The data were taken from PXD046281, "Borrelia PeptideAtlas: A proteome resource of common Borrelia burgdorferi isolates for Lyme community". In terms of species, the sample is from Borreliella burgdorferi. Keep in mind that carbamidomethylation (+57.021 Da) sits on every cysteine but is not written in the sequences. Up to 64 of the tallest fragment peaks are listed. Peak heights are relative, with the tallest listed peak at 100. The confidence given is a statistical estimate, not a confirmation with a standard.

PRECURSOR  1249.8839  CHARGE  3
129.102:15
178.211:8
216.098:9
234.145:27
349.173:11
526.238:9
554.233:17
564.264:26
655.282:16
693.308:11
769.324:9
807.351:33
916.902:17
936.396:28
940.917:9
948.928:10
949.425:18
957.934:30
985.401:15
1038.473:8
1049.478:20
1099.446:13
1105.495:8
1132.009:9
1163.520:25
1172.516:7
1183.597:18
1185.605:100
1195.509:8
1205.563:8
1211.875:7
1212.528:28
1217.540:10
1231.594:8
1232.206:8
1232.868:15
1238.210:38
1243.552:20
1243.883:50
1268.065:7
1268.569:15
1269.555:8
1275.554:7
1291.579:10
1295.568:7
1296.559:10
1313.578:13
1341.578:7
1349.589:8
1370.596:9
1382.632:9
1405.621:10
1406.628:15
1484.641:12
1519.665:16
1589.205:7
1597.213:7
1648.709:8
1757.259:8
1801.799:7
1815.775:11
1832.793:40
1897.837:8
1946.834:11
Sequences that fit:
1. NTSNHTNSENLTGNSTKNPSENNQNLENESQN(deam)SK picked at isotope +1 | confident, 98%
Modified residues: deamidation on N32 | Calculated monoisotopic mass: 3745.6284 Da | Explained intensity: 72% | Order taken from the database: N1-T2, S3-H5, S8-E9, S15-K17, P19-S20, S30-Q31, S33-K34
Marked peaks:
mz,ion
234.145,y2
349.173,y3
564.264,y5
693.308,y6
807.351,y7
936.396,y8
1049.478,y9
1163.520,y10
1291.579,y11
1405.621,y12
1519.665,y13
1648.709,y14
1832.793,y16
916.902,y16++
1946.834,y17
1132.009,y20++
1217.540,y22++
1268.065,y23++
1597.213,y29++
216.098,b2
554.233,b5
655.282,b6
769.324,b7
985.401,b9
1099.446,b10
1212.528,b11
1313.578,b12
1370.596,b13
1484.641,b14
957.934,b18++
1349.589,b25++
1757.259,b32++
129.102,y1-H2O
1815.775,y16-NH3
1195.509,b11-NH3
1295.568,b12-H2O
1296.559,b12-NH3
1897.837,b18-NH3
948.928,b18-H2O++
949.425,b18-NH3++
1105.495,b21-H2O++
526.238,a5
1243.552,prec-H2O+++
1243.883,prec-NH3+++
1268.569,y23++ isotope
1406.628,y12 isotope